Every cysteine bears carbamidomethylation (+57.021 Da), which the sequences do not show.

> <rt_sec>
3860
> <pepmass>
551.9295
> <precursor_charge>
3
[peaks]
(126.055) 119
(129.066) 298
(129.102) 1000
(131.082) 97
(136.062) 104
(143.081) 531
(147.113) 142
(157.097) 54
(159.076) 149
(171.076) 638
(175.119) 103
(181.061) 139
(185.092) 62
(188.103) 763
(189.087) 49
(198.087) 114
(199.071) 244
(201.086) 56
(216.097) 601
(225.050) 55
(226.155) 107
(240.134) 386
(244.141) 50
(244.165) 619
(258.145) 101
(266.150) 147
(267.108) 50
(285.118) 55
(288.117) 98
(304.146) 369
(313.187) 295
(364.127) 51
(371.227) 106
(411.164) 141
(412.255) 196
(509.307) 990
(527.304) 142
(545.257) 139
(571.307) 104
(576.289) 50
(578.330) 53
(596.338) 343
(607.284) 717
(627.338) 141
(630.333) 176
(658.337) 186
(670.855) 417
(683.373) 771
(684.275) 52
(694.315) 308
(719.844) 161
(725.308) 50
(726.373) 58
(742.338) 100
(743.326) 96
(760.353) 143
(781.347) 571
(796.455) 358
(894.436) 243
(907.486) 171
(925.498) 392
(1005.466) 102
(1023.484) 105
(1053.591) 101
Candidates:
- NTSAEKELSSPVS[Phospho]PK	0.99
Modifications: phosphorylation on S13
Elemental formula: C66H113N18O29P
Mass error: +0.5 ppm
Explained intensity: 83%
Backbone bonds with an ion: 10 of 14
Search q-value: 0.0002
Measured neutral mass: 1652.767 Da
Explained peaks: 147.11: y1; 244.17: y2; 411.16: y3; 607.28: y5; 304.15: y5++; 694.32: y6; 781.35: y7; 894.44: y8; 1023.48: y9; 576.29: y10++; 719.84: y13++; 216.10: b2; 760.35: b7; 129.10: y1-H2O; 226.16: y2-H2O; 313.19: y3-H3PO4; 157.10: y3-H3PO4++; 412.26: y4-H3PO4; 509.31: y5-H3PO4; 596.34: y6-H3PO4; 683.37: y7-H3PO4; 796.46: y8-H3PO4; 925.50: y9-H3PO4; 1005.47: y9-H2O; 1053.59: y10-H3PO4; 527.30: y10-H3PO4++; 627.34: y12-H3PO4++; 670.86: y13-H3PO4++; 198.09: b2-H2O; 199.07: b2-NH3; 285.12: b3-H2O; 742.34: b7-H2O; 743.33: b7-NH3; 188.10: a2; 131.08: internal SA-CO; 159.08: internal SA; 171.08: internal TS-H2O; 185.09: internal SP; 189.09: internal TS; 201.09: internal AE; 240.13: internal EK-H2O; 258.15: internal EK; 288.12: internal SAE; 364.13: internal PVS[Phospho]; 371.23: internal KEL

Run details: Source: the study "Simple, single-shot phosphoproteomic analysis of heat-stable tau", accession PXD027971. Species in the dataset: Macaca mulatta and Rattus norvegicus. Experimental condition: material: dorsolateral prefrontal cortex; time: 15.5 years of age; age group: young; extract: heat-stable fraction, TiO2 phosphopeptide enrichment. Digestion of the proteins employed trypsin. Source instrument: Q Exactive.